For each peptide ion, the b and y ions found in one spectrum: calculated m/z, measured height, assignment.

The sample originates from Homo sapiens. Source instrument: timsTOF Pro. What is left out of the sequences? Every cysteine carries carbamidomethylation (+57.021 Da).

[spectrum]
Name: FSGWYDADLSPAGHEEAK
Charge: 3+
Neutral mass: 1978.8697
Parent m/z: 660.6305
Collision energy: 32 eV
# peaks
218.150[17] "y2"
235.108[25] "b2"
292.129[12] "b3"
307.151[10] "y5 2+"
335.661[16] "y6 2+"
347.193[16] "y3"
371.180[13] "y7 2+"
419.706[47] "y8 2+"
463.222[38] "y9 2+"
476.235[4] "y4"
478.208[33] "b4"
519.764[18] "y10 2+"
577.278[16] "y11 2+"
612.796[16] "y12 2+"
613.294[55] "y5"
641.272[25] "b5"
670.310[77] "y13 2+"
670.315[36] "y6"
741.353[34] "y7"
751.842[86] "y14 2+"
752.828[25] "b14 2+"
756.299[10] "b6"
827.336[4] "b7"
838.405[100] "y8"
844.881[24] "y15 2+"
873.392[47] "y16 2+"
881.871[2] "b16 2+"
916.908[29] "y17 2+"
917.389[13] "b17 2+"
925.437[66] "y9"
942.363[14] "b8"
1038.521[12] "y10"
1055.447[10] "b9"
1142.479[15] "b10"
1153.548[18] "y11"
1224.585[14] "y12"
1339.612[9] "y13"
1502.676[5] "y14"
1504.649[2] "b14"

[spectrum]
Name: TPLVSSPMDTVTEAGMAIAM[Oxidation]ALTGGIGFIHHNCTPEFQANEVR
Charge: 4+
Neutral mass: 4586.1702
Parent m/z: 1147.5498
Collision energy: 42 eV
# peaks
585.324[70] "b6"
863.437[56] "y7"
928.444[28] "b9"
1028.476[72] "y17 2+"
1192.564[67] "y21 2+"
1229.608[17] "b12"
1249.106[100] "y22 2+"
1358.651[72] "b13"
1393.661[80] "y25 2+"

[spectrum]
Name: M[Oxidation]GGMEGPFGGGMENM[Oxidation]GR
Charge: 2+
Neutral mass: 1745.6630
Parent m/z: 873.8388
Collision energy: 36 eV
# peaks
262.086[65] "b3"
393.126[100] "b4"
522.169[62] "b5"
579.190[28] "b6"
810.323[47] "y7"
823.311[34] "b8"
867.345[49] "y8"
924.366[30] "y9"
1071.435[97] "y10"
1168.487[16] "y11"
1354.551[29] "y13"

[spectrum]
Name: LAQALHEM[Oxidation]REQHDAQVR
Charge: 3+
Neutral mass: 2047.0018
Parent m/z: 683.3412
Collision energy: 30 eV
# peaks
313.187[72] "b3"
384.224[22] "b4"
473.283[100] "y4"
533.777[82] "b9 2+"
588.310[48] "y5"
662.327[53] "b11 2+"
707.828[42] "y11 2+"
763.410[91] "b7"
776.358[48] "y12 2+"
788.370[58] "b13 2+"
832.900[68] "y13 2+"
853.427[28] "y7"
868.418[52] "y14 2+"
932.448[72] "y15 2+"
937.452[35] "b16 2+"

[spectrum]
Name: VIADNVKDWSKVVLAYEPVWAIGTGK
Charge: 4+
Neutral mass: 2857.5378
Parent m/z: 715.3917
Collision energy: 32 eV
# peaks
305.182[17] "y3"
362.203[23] "y4"
399.224[15] "b4"
464.766[22] "y9 2+"
475.287[37] "y5"
513.267[11] "b5"
546.325[36] "y6"
628.835[22] "b11 2+"
678.370[26] "b12 2+"
732.404[100] "y7"
740.430[20] "b7"
819.964[25] "b15 2+"
831.472[25] "y8"
855.457[18] "b8"
901.496[32] "b16 2+"
928.525[19] "y9"
966.017[42] "b17 2+"
1064.078[15] "b19 2+"
1128.568[12] "b10"
1220.631[13] "y11"

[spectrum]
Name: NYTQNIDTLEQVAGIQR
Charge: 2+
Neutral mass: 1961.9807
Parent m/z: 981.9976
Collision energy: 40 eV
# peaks
278.114[79] "b2"
303.178[52] "y2"
379.161[45] "b3"
473.283[89] "y4"
507.220[32] "b4"
544.320[59] "y5"
621.263[100] "b5"
643.389[45] "y6"
734.347[95] "b6"
771.447[5] "y7"
849.374[51] "b7"
900.490[28] "y8"
950.421[32] "b8"
1013.574[25] "y9"
1114.621[38] "y10"
1192.548[13] "b10"
1229.648[29] "y11"
1320.607[34] "b11"
1456.775[25] "y13"
1490.712[32] "b13"